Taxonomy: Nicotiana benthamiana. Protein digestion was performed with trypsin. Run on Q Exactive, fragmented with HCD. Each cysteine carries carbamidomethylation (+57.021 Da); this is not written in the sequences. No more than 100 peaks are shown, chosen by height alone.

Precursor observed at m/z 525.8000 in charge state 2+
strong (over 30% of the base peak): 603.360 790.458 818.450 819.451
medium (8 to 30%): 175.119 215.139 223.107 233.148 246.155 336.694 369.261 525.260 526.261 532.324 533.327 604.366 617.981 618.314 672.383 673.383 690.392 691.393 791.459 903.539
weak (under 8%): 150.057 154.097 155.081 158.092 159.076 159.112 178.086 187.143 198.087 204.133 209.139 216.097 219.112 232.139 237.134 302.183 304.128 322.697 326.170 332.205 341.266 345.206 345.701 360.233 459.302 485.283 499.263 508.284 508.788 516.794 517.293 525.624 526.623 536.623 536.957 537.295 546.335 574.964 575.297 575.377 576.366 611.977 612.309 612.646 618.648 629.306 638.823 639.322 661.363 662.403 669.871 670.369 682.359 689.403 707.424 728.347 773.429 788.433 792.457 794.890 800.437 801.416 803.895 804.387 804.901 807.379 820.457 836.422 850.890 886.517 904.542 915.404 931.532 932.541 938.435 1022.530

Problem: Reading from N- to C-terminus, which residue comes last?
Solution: Threonine, symbol T.

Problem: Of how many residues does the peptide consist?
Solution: Number of residues: 9.

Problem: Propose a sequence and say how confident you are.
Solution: RVIYASQLT, probability 99%

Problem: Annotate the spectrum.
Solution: y2 = 233.15, b3 = 369.26, b4 = 532.32, b5 = 603.36, b5(2+) = 302.18, b6 = 690.39, b6(2+) = 345.70, b7 = 818.45, b8 = 931.53, y2-18 = 215.14, b6-18 = 672.38, b6-18(2+) = 336.69, b7-18 = 800.44, b7-17 = 801.42, a3 = 341.27, a7 = 790.46, a8 = 903.54, parent-18(2+) = 516.79, AS internal = 159.08, SQ-18 internal = 198.09, SQ internal = 216.10, parent-18(2+) 13C = 517.29, b4 13C = 533.33, b5 13C = 604.37, b6-18 13C = 673.38, b6 13C = 691.39, a7 13C = 791.46, a7 13C2 = 792.46, b7 13C = 819.45, b7 13C2 = 820.46, a8 13C = 904.54, b8 13C = 932.54

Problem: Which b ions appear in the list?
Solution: b3, b4, b5, b6, b7 and b8.